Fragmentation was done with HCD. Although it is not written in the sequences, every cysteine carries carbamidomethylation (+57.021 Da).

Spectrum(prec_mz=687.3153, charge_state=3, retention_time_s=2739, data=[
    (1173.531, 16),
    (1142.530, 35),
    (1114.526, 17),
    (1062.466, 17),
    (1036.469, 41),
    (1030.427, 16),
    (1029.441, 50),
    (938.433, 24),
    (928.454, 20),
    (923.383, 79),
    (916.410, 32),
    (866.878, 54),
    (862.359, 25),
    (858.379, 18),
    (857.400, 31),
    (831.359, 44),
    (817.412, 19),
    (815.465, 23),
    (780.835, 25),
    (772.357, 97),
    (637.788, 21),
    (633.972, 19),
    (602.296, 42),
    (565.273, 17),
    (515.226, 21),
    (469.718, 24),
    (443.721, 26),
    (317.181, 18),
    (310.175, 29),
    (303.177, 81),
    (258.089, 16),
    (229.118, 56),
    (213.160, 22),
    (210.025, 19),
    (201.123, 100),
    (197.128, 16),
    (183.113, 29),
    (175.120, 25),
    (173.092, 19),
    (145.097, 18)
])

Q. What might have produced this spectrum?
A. EVVATNGDTHLGGEDFDQR
Estimated probability: 99%
Competing matches: nothing close

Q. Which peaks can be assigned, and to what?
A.
175.120 → y1
303.177 → y2
565.273 → y4
923.383 → y8
1036.469 → y9
1173.531 → y10
637.788 → y11++
780.835 → y14++
831.359 → y15++
866.878 → y16++
916.410 → y17++
229.118 → b2
310.175 → b3-H2O
201.123 → a2
145.097 → int AT-CO
173.092 → int AT

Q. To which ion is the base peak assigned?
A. Ion: a2. m/z: 201.123. Corresponds to the first 2 residues (EV), charge 1+, minus CO.

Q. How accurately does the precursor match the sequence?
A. Theory gives m/z 687.3154; the error is then -0.1 ppm.